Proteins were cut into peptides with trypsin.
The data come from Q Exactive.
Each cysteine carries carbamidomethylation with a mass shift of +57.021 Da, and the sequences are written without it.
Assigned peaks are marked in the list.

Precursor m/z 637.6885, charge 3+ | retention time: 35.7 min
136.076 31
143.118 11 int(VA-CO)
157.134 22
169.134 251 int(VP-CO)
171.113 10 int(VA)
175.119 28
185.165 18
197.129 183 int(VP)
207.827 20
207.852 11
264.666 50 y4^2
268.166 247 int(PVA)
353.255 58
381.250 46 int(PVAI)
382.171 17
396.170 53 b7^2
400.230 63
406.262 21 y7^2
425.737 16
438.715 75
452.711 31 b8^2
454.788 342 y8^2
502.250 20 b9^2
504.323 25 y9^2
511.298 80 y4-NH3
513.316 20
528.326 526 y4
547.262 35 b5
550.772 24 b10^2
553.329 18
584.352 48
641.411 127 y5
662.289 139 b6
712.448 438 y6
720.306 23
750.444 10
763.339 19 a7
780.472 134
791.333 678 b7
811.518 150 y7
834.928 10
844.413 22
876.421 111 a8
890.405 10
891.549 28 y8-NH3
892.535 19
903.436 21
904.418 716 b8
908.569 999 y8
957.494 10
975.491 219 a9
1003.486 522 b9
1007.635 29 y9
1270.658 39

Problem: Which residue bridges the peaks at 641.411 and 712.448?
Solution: The separation is 71.037, consistent with alanine (A) at residue mass 71.037.

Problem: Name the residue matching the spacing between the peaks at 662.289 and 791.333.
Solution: Gap 129.044: glutamate (E), residue mass 129.043.

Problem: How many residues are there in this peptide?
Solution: Length: 17 residues.

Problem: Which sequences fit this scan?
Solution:
  AGRFDDEIVPVAIPQRK (0.99)

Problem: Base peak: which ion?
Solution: The ion at m/z 908.569 is y8, corresponding to the last 8 residues (PVAIPQRK), charge 1+.